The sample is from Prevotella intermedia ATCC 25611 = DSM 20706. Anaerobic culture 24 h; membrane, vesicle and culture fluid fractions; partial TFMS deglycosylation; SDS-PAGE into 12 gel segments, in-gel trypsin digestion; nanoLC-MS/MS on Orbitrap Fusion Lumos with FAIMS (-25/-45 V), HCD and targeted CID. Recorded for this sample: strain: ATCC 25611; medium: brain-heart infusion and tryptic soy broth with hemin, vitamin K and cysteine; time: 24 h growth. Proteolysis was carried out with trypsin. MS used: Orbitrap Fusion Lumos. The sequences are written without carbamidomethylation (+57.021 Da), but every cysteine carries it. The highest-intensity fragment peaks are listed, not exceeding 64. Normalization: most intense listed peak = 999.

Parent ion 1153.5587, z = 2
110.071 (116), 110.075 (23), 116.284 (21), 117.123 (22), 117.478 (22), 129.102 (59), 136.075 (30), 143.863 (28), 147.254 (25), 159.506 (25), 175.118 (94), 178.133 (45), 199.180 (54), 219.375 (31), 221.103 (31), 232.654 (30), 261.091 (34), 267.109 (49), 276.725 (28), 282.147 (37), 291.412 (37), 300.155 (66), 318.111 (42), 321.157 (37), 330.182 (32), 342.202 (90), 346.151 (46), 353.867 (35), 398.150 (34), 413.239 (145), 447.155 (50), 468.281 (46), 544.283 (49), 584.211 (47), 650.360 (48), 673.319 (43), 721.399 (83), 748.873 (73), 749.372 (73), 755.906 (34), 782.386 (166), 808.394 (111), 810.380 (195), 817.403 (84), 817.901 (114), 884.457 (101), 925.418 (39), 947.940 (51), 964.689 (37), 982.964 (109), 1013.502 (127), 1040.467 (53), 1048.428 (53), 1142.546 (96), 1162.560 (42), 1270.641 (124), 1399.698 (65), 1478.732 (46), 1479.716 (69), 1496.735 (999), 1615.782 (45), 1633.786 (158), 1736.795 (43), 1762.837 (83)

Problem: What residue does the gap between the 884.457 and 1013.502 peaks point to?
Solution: They sit 129.045 apart, and that matches glutamate (E) (residue mass 129.043).

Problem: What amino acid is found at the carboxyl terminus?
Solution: Arginine, symbol R.

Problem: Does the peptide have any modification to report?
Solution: The answer is no.

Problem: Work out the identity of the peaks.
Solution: y1+ (175.118), y5+ (650.360), y6+ (721.399), y7+ (884.457), y8+ (1013.502), y9+ (1142.546), y10+ (1270.641), y11+ (1399.698), y12+ (1496.735), y12++ (748.873), y13+ (1633.786), y13++ (817.403), y14+ (1762.837), y16++ (982.964), y17++ (1040.467), b3+ (342.202), b4+ (413.239), b5+ (544.283), b6+ (673.319), b7+ (810.380), y12-H2O+ (1478.732), y12-NH3+ (1479.716), y13-H2O+ (1615.782), y13-H2O++ (808.394), a2+ (199.180), a7+ (782.386), internal-ME (261.091), internal-EH (267.109), internal-IDA (300.155), internal-DAM (318.111), internal-MEH (398.150), internal-DAME (447.155), Imm-H (110.071), Imm-Y (136.075), y12++ isotope (749.372), y13++ isotope (817.901)

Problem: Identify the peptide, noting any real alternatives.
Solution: LIDAMEHPEKEEYANFTIR - high, 99%

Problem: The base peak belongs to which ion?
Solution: At m/z 1496.735: y12+, corresponding to the last 12 residues (PEKEEYANFTIR), charge 1+.

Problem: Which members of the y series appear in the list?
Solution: y1, y5, y6, y7, y8, y9, y10, y11, y12, y13, y14, y16 and y17.

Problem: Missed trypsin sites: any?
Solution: n = 1; after K10.